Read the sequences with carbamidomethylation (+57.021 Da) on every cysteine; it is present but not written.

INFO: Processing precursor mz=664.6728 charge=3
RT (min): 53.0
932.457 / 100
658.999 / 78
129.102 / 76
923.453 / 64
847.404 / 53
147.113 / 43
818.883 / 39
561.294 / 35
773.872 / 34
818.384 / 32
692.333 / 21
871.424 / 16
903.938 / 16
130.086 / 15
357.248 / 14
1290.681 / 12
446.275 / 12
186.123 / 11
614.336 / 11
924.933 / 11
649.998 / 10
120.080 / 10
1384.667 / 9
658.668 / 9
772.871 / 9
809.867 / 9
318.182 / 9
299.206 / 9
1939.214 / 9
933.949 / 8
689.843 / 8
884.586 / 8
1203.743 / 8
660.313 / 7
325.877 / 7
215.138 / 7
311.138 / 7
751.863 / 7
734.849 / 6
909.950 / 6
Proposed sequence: KGLFYFDSTYRPCPLK
Match probability: 0.99
Modifications: only the fixed ones; Formula: C94H138N22O24S; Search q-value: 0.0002; Source protein: Pre-mRNA-splicing factor brr2 (brr2, Q9UT24); Protein positions: 710-725; Species: Schizosaccharomyces pombe; Observed mass: 1990.997 Da; Order not fixed by the main ion series: F6-D7, S8-R11, P12-C13, P14-L15
Assigned peaks: 120.08 -> immonium F | 129.10 -> y1-H2O+ | 130.09 -> y1-NH3+ | 147.11 -> y1+ | 186.12 -> b2+ | 299.21 -> b3+ | 311.14 -> int FY | 318.18 -> int GLF | 357.25 -> y3+ | 446.28 -> b4+ | 561.29 -> y9++ | 614.34 -> y5+ | 658.67 -> precursor-H2O+++ | 659.00 -> precursor-NH3+++ | 689.84 -> b11++ | 692.33 -> y11++ | 773.87 -> y12++ | 809.87 -> b13-NH3++ | 818.38 -> b13++ | 818.88 -> b13++ iso1 | 847.40 -> y13++ | 903.94 -> y14++ | 923.45 -> b15++ | 932.46 -> y15++

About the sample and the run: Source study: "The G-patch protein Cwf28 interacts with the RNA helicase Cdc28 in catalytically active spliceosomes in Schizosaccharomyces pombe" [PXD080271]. Source species: Schizosaccharomyces pombe. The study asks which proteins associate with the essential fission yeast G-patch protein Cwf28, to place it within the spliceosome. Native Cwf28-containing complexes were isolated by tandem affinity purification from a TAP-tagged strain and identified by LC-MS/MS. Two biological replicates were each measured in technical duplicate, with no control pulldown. Proteins were digested with trypsin. Mass spectrometer LTQ Orbitrap Elite, fragmentation HCD.